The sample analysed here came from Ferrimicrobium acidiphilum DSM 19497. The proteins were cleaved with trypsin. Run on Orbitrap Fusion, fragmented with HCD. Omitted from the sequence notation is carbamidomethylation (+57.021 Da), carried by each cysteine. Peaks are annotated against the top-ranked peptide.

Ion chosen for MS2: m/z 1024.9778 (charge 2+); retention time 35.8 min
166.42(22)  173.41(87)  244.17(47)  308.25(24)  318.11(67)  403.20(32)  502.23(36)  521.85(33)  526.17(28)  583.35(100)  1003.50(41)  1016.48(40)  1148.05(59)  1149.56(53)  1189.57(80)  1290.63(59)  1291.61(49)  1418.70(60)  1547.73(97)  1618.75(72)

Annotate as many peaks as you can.
| m/z | ion |
|---|---|
| 244.17 | y2+ |
| 318.11 | b3+ |
| 403.20 | int SFAP |
| 502.23 | b5+ |
| 583.35 | y5+ |
| 1003.50 | y9+ |
| 1016.48 | prec-NH3++ |
| 1189.57 | y11+ |
| 1290.63 | y12+ |
| 1418.70 | y13+ |
| 1547.73 | y14+ |
| 1618.75 | y15+ |

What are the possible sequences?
{"MDALAEQTDADSFAPLEPK": 0.99}

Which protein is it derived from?
Catalase-peroxidase (katG, A0A0D8FQQ1), residues 564 to 582.

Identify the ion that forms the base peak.
The ion observed at m/z 583.35 is y5+. It represents the last 5 residues (PLEPK), charge 1+.

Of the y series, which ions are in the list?
y2, y5, y9, y11, y12, y13, y14 and y15.